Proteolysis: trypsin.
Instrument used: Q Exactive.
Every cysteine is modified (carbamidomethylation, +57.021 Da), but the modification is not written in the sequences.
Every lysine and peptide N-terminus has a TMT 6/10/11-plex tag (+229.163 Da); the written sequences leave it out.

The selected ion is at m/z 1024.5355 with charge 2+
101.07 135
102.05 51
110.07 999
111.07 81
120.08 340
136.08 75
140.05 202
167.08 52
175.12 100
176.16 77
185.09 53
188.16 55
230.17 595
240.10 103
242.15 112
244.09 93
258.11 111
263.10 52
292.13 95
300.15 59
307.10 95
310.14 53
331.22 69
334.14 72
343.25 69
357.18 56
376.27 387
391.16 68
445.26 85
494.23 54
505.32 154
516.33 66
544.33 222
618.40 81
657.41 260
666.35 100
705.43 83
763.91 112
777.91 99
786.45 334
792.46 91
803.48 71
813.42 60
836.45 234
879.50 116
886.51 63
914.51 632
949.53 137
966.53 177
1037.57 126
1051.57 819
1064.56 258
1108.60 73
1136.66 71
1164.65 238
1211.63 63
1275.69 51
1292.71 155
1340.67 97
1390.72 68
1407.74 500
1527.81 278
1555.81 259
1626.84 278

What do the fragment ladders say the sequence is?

Neutral mass 2047.056 Da (precursor m/z 1024.5355, 2+).

Stepping through the b ions from the N-terminus, beginning from a proton (1.007):
b1 331.22: +330.21 = T with the terminal +229.16
b2 445.26: +114.04 = N
b3 544.33: +99.07 = V
b4 657.41: +113.08 = L/I
b5 786.45: +129.04 = E
b6 914.51: +128.06 = Q
b7 1051.57: +137.06 = H
b8 1164.65: +113.08 = L/I
b9 1292.71: +128.06 = Q
b10 1407.74: +115.03 = D
Gap from the last b ion to MH+ - H2O: 622.31 = a gap (residues unknown)

From these steps alone: TNVLEQHLQD{622.31}. Read L as L or I.

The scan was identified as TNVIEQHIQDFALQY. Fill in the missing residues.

The gap of 622.31 is FALQY, calculated 622.311.
Total: 2047.058 Da calculated, 2047.056 Da from the precursor.

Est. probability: 99%
Ion assignments: immonium Q at 101.07 | immonium E at 102.05 | immonium H at 110.07 | immonium H iso1 at 111.07 | immonium F at 120.08 | immonium Y at 136.08 | tag ion at 230.17 | internal EQ-H2O at 240.10 | internal IQ at 242.15 | internal QD at 244.09 | internal EQ at 258.11 | internal DF at 263.10 | y2-H2O at 292.13 | y2 at 310.14 | b1 at 331.22 | internal DFA at 334.14 | internal IQD at 357.18 | internal QDF at 391.16 | b2 at 445.26 | internal HIQD at 494.23 | a3 at 516.33 | b3 at 544.33 | b4 at 657.41 | b11++ at 777.91 | b5 at 786.45 | b12++ at 813.42 | a6 at 886.51 | b6 at 914.51 | b7 at 1051.57 | a8 at 1136.66 | b8 at 1164.65 | b9-NH3 at 1275.69 | b9 at 1292.71 | b10-NH3 at 1390.72 | b10 at 1407.74